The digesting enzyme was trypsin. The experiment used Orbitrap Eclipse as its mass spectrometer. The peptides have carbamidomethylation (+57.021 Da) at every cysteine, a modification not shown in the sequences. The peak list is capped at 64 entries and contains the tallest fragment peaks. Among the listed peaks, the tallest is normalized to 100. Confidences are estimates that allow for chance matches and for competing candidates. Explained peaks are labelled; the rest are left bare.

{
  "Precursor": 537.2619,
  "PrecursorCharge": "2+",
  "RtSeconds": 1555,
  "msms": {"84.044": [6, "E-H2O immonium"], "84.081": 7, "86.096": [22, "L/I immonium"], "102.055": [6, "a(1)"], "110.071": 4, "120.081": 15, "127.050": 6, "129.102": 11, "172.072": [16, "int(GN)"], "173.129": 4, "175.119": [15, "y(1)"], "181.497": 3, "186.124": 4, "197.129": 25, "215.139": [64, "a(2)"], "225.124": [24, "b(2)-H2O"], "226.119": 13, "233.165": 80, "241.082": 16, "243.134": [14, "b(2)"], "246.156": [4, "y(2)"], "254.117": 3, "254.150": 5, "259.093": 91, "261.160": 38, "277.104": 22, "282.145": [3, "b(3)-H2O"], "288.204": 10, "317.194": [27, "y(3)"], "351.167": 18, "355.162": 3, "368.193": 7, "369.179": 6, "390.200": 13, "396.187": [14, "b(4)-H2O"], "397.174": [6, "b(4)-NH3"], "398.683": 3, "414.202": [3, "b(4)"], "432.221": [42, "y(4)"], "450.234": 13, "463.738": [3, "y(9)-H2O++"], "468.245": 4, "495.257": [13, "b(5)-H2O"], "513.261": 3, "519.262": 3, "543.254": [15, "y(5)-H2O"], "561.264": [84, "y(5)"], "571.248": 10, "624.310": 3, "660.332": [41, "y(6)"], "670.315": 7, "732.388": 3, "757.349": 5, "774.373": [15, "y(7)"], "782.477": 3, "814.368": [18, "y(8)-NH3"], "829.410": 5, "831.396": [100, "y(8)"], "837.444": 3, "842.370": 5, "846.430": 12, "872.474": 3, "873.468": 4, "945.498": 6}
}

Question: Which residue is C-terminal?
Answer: Residue: arginine (R).

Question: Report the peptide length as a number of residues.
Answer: Number of residues: 10.

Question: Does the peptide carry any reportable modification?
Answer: Negative.

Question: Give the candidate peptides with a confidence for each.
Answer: ELGNVEDAAR, 90%

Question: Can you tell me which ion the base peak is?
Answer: mz=831.396; ion=y(8); description=the last 8 residues (GNVEDAAR), charge 1+

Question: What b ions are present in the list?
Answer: b2 and b4.